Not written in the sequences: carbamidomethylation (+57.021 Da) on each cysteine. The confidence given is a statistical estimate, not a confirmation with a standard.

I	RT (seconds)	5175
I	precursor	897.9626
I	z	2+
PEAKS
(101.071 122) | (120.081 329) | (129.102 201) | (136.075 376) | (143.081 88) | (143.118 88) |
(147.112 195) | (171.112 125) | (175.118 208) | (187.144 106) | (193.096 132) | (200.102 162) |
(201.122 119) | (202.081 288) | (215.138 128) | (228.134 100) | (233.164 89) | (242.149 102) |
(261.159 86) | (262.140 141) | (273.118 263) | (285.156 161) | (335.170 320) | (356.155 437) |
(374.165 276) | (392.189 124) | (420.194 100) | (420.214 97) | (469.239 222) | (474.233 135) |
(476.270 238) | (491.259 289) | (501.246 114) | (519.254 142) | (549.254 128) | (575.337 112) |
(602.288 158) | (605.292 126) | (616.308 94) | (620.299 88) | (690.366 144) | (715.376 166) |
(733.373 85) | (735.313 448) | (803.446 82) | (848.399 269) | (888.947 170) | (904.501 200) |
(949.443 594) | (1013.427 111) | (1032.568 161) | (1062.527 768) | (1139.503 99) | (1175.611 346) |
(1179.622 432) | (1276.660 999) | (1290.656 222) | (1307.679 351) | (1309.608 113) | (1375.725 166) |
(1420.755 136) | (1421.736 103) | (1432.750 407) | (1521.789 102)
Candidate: AAGYGVTILTLGEEASDK
Probability: 99%
Mods: none; Calculated monoisotopic mass: 1793.9047 Da; Matched intensity: 51%; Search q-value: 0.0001; Neutral mass: 1793.911 Da
Annotated peaks: y12+ 1276.660, y10+ 1062.527, y9+ 949.443, y7+ 735.313, y14+ 1432.750, imm(Y) 136.075, y11+ 1175.611, a6+ 491.259, y8+ 848.399, y1-H2O+ 129.102, y1+ 147.112, precursor-H2O++ 888.947, b8-H2O+ 715.376, b3+ 200.102, b7-H2O+ 602.288, b6+ 519.254, y2+ 262.140, y5+ 549.254, internal TI 215.138, internal LG 171.112, internal VT 201.122, b6-H2O+ 501.246, internal TI-CO 187.144, internal LG-CO 143.118, b7+ 620.299, b2+ 143.081

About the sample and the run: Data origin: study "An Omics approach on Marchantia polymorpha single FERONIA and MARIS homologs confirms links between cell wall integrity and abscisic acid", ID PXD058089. Species of origin: Marchantia polymorpha. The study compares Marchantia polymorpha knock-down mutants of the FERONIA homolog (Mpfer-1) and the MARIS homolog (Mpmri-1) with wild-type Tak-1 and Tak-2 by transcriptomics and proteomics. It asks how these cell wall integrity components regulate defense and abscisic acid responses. The digesting enzyme was trypsin. For these measurements the instrument was Q Exactive Plus and fragmentation was done by HCD.